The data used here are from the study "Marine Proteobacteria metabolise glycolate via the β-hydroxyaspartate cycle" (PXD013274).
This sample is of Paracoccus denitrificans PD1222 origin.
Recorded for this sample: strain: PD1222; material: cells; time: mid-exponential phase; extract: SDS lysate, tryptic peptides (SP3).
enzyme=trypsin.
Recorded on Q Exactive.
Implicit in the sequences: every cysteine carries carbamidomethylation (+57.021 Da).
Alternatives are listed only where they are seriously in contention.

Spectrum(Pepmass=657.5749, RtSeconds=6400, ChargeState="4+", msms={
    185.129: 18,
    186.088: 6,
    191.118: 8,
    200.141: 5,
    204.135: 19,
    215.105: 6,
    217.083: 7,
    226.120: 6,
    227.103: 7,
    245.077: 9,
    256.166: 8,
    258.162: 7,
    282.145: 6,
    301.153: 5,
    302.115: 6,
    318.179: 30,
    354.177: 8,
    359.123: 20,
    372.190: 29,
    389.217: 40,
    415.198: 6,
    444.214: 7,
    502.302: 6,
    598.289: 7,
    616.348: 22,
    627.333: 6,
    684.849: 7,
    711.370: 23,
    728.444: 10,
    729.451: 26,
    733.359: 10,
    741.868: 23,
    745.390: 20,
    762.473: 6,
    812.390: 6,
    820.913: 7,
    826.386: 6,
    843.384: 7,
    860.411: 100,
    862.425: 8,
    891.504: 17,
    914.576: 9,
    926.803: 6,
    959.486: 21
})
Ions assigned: int LA = 185.13 | int AN = 186.09 | y2 = 204.14 | int VD = 215.11 | int DE-CO = 217.08 | b2-NH3 = 226.12 | int EP = 227.10 | int DE = 245.08 | y3-NH3 = 301.15 | int DW = 302.12 | y3 = 318.18 | b3-H2O = 354.18 | int DEN = 359.12 | b3 = 372.19 | y4 = 389.22 | int DWL = 415.20 | y5 = 502.30 | b5 = 598.29 | y6 = 616.35 | b10(2+) = 627.33 | b11(2+) = 684.85 | b6 = 711.37 | b12-NH3(2+) = 733.36 | b12(2+) = 741.87 | y7 = 745.39 | y8-NH3 = 843.38 | y8 = 860.41 | y9 = 959.49
Likeliest peptide: KNEPELKDWLDNWVDENLANGK
Confidence: almost certain, 99%
Modified residues: none | Molecular formula: C116H175N31O39 | Calculated monoisotopic mass: 2626.2663 Da | Mass error: +1.6 ppm | Share of listed intensity explained: 77% | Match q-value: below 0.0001 | Neutral mass: 2626.270 Da | Stretches of unproven order: K1-E3, P4-E5, K7-L10, G21-K22